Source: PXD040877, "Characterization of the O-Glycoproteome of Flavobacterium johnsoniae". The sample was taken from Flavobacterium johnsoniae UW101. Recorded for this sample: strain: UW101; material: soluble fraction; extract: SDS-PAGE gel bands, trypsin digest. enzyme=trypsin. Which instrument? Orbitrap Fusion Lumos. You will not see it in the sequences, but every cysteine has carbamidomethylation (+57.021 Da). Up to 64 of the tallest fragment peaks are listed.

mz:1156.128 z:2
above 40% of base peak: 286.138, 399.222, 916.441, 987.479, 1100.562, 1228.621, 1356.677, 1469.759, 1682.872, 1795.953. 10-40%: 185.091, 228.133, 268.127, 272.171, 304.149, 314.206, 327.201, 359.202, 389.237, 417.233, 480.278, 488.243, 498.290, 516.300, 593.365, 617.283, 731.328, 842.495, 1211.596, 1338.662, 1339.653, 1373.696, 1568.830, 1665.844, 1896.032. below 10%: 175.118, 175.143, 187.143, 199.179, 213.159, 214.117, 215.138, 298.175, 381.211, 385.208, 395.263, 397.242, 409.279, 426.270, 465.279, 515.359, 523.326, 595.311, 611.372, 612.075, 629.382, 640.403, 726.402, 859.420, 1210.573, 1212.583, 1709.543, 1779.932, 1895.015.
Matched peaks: 175.118 (y1) | 272.171 (y2) | 359.202 (y3) | 488.243 (y4) | 617.283 (y5) | 731.328 (y6) | 859.420 (y7) | 916.441 (y8) | 987.479 (y9) | 1100.562 (y10) | 1228.621 (y11) | 1356.677 (y12) | 1469.759 (y13) | 1568.830 (y14) | 1682.872 (y15) | 1795.953 (y16) | 1895.015 (y17) | 304.149 (b3) | 417.233 (b4) | 516.300 (b5) | 629.382 (b6) | 842.495 (b8) | 1211.596 (y11-NH3) | 1338.662 (y12-H2O) | 1339.653 (y12-NH3) | 1665.844 (y15-NH3) | 185.091 (b2-H2O) | 286.138 (b3-H2O) | 399.222 (b4-H2O) | 498.290 (b5-H2O) | 611.372 (b6-H2O) | 726.402 (b7-NH3) | 389.237 (a4) | 187.143 (int TI-CO) | 213.159 (int IV) | 214.117 (int NV) | 215.138 (int TI) | 228.133 (int LN) | 314.206 (int TIV) | 327.201 (int VLN) | 426.270 (int VLNV) | 1896.032 (y17 M+1)
Candidates:
1. TTTIVLNVIQQLAGKNEESPR 99%
Modifications: none
Share of listed intensity explained: 85%
Bonds covered: 18 of 20
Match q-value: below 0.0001
From protein: DEAD/DEAH box helicase domain protein (Fjoh_5046, A5F9R9)
Position in protein: 50-70
Taxon: Flavobacterium johnsoniae
Order taken from the database: none